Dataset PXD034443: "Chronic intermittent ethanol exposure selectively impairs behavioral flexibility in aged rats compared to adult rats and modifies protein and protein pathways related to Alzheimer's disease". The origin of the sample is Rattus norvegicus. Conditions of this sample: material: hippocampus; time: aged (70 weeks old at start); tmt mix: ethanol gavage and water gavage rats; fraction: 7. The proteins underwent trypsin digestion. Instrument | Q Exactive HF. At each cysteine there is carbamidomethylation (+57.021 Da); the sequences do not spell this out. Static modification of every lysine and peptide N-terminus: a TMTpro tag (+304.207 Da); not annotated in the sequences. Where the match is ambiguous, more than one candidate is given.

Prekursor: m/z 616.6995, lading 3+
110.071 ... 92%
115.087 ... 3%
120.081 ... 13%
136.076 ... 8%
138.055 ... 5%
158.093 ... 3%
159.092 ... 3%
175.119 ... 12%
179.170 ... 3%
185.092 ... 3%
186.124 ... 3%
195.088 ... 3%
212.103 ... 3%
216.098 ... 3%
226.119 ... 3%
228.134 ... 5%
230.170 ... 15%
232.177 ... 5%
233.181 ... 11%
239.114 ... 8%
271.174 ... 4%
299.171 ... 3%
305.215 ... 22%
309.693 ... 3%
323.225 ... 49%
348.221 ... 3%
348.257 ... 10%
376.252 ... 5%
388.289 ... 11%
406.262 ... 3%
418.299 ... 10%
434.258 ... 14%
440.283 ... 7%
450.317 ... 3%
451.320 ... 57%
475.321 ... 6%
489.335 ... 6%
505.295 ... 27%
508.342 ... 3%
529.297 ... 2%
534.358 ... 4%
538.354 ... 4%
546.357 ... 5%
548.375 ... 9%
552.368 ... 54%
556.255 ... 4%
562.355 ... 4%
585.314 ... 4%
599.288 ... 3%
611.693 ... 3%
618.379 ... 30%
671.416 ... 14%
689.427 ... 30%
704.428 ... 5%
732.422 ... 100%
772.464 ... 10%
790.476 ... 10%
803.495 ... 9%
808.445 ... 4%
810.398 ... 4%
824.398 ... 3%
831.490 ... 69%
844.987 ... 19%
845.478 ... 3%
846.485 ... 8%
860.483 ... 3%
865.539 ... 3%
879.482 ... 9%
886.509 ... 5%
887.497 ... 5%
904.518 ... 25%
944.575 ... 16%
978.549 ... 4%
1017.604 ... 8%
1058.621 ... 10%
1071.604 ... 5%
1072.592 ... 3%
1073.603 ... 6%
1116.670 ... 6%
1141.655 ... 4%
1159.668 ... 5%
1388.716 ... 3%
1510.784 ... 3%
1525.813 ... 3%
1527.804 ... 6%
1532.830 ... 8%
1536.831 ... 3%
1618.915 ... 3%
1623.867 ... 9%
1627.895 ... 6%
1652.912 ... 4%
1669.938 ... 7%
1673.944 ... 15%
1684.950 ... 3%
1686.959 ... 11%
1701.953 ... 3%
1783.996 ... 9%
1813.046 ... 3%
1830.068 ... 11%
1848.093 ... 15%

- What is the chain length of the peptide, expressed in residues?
  11 residues long.

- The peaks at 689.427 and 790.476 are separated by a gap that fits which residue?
  The peaks are 101.049 apart, matching threonine (T) with residue mass 101.048.

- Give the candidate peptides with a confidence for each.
  1) EALNVINTHTK | 99%

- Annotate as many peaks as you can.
  y_1 (451.32) | y_2 (552.37) | y_3 (689.43) | y_4 (790.48) | y_5 (904.52) | y_6 (1017.60) | y_7 (1116.67) | b_1 (434.26) | b_2 (505.30) | b_3 (618.38) | b_4 (732.42) | b_5 (831.49) | b_6 (944.58) | b_7 (1058.62) | b_8 (1159.67) | y_2-H2O (534.36) | y_3-H2O (671.42) | y_4-H2O (772.46) | y_5-H2O (886.51) | y_5-NH3 (887.50) | b_8-H2O (1141.66) | a_1 (406.26) | a_4 (704.43) | a_5 (803.50) | parent (1848.09) | internal NT (216.10) | internal LN (228.13) | internal TH (239.11) | internal ALN (299.17) | immonium H (110.07) | tag ion (305.22)

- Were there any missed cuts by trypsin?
  Zero.